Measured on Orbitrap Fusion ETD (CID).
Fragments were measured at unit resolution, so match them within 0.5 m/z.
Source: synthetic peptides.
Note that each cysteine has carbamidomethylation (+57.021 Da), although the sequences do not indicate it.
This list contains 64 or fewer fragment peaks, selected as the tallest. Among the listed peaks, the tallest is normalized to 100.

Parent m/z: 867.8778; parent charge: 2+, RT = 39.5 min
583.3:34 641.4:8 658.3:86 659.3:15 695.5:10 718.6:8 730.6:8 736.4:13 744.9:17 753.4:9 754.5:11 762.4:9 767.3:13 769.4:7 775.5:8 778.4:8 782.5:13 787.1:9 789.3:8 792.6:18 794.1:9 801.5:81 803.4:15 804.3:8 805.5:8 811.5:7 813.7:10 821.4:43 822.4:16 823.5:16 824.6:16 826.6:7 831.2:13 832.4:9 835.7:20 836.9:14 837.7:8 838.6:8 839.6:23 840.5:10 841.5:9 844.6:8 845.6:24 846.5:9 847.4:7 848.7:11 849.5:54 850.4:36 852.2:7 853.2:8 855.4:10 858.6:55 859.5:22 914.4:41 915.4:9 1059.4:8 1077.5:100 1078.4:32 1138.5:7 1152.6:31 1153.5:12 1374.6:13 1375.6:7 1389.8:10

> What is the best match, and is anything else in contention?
{"HGEQMPSFYPAENLD": "confident"}

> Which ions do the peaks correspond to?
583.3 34 b5
641.4 8 none
658.3 86 y6
659.3 15 y6 iso1
695.5 10 none
718.6 8 none
730.6 8 none
736.4 13 none
744.9 17 none
753.4 9 none
754.5 11 none
762.4 9 none
767.3 13 b7
769.4 7 none
775.5 8 none
778.4 8 none
782.5 13 none
787.1 9 none
789.3 8 none
792.6 18 none
794.1 9 none
801.5 81 b14++
803.4 15 y7-H2O
804.3 8 y7-H2O iso1
805.5 8 none
811.5 7 none
813.7 10 none
821.4 43 y7
822.4 16 y7 iso1
823.5 16 none
824.6 16 none
826.6 7 none
831.2 13 none
832.4 9 none
835.7 20 none
836.9 14 none
837.7 8 none
838.6 8 none
839.6 23 none
840.5 10 none
841.5 9 none
844.6 8 none
845.6 24 none
846.5 9 none
847.4 7 none
848.7 11 none
849.5 54 none
850.4 36 none
852.2 7 none
853.2 8 none
855.4 10 none
858.6 55 precursor-H2O++
859.5 22 none
914.4 41 b8
915.4 9 b8 iso1
1059.4 8 none
1077.5 100 b9
1078.4 32 b9 iso1
1138.5 7 none
1152.6 31 y10
1153.5 12 y10 iso1
1374.6 13 b12
1375.6 7 b12 iso1
1389.8 10 none

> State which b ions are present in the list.
b5, b7, b8, b9, b12 and b14.